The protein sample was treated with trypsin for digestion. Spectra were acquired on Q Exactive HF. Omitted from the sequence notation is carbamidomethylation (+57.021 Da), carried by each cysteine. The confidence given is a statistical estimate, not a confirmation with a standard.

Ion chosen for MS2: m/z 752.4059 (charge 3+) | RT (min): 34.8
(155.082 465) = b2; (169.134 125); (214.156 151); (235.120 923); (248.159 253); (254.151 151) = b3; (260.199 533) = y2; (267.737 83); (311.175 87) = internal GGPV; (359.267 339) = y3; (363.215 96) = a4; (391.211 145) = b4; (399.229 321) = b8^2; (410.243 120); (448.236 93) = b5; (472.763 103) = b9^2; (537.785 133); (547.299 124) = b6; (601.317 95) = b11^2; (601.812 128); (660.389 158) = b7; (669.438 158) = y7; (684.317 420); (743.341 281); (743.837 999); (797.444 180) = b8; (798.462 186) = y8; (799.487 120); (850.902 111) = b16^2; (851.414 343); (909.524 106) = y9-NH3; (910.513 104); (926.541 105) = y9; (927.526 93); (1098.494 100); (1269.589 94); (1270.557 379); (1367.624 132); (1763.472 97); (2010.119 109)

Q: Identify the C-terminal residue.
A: The residue is lysine (K).

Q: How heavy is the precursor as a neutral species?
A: 2254.196 Da, found by subtracting 1.00728 from the m/z and multiplying the difference by 3.

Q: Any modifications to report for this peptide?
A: No reportable modification.

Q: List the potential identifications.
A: GPVHGVIHFEQQQEGGPVVLK (0.99)

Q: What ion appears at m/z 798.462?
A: The m/z 798.462 peak is y8, meaning the last 8 residues (EGGPVVLK), charge 1+.